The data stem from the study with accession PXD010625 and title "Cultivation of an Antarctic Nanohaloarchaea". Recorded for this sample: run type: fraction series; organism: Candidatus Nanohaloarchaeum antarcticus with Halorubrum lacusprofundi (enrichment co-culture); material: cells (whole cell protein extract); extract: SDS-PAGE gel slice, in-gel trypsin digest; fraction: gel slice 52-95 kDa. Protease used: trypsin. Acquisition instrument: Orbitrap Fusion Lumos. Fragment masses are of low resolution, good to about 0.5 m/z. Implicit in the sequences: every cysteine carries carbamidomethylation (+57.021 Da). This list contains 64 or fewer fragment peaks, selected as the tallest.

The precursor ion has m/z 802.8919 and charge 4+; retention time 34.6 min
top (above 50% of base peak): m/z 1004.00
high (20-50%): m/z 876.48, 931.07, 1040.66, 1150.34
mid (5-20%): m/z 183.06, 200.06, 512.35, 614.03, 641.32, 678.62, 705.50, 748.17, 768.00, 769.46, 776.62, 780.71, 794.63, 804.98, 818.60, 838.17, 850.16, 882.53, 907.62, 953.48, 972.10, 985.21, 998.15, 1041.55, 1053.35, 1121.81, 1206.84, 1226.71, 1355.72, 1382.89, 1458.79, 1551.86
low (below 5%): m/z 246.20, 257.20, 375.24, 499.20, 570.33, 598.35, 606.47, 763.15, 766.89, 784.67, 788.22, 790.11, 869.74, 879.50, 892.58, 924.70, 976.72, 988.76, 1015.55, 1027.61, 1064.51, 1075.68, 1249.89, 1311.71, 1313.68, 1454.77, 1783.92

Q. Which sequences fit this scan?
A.
  AQGYYDVLGHYKDFPVEWSALKEHEAR, probability 0.99

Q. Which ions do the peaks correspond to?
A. 246.20 (y2); 375.24 (y3); 512.35 (y4); 641.32 (y5); 769.46 (y6); 882.53 (y7); 953.48 (y8); 1040.66 (y9); 1226.71 (y10); 614.03 (y10^2); 1355.72 (y11); 678.62 (y11^2); 1454.77 (y12); 1551.86 (y13); 776.62 (y13^2); 850.16 (y14^2); 907.62 (y15^2); 1053.35 (y17^2); 1121.81 (y18^2); 1150.34 (y19^2); 1206.84 (y20^2); 804.98 (y20^3); 838.17 (y21^3); 1313.68 (y22^2); 876.48 (y22^3); 985.21 (y24^3); 1004.00 (y25^3); 200.06 (b2); 257.20 (b3); 183.06 (b2-NH3); 1041.55 (y9 iso1)

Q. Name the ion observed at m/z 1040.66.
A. The ion y9 accounts for m/z 1040.66: the last 9 residues (SALKEHEAR), charge 1+.

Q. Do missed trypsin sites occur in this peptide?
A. 2 left uncut: after K12 and K22.

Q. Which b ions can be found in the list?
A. b2 and b3.

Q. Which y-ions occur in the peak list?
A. y2, y3, y4, y5, y6, y7, y8, y9, y10, y11, y12, y13, y14, y15, y17, y18, y19, y20, y21, y22, y24 and y25.